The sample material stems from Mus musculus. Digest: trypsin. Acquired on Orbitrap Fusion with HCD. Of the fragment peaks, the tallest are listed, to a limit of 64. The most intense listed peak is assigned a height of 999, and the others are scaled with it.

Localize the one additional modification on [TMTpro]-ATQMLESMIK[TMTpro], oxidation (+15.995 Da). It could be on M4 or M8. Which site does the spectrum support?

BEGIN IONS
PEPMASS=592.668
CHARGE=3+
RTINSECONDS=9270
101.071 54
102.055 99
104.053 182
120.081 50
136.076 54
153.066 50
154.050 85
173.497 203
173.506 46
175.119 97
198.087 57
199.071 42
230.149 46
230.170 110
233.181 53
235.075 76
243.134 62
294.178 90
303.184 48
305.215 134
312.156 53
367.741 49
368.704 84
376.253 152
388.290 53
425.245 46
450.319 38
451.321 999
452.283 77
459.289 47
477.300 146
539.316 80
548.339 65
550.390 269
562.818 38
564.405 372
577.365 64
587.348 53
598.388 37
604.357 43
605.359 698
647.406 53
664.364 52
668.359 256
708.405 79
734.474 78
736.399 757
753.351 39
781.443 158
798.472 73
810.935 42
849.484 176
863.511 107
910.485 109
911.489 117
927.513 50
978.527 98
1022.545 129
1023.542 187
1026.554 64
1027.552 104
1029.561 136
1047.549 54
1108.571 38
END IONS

The assignment to M8 agrees with b4 at 736.399, b5 at 849.484 and b6 at 978.527, while the assignment to M4 does not. The position is M8, as in [TMTpro]-ATQMLESM[Oxidation]IK[TMTpro].

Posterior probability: 99%
Peaks accounted for:
m/z 101.071: Q immonium
m/z 102.055: E immonium
m/z 104.053: M immonium
m/z 235.075: int(SM[Oxidation])
m/z 243.134: int(LE)
m/z 305.215: tag ion
m/z 376.253: b1
m/z 451.321: y1
m/z 459.289: b2-18
m/z 477.300: b2
m/z 564.405: y2
m/z 577.365: a3
m/z 587.348: b3-18
m/z 605.359: b3
m/z 708.405: a4
m/z 734.474: y4-64
m/z 736.399: b4
m/z 781.443: y4-17
m/z 798.472: y4
m/z 849.484: b5
m/z 910.485: y5-17
m/z 911.489: y5-17 M+1
m/z 927.513: y5
m/z 978.527: b6
m/z 1047.549: b7-18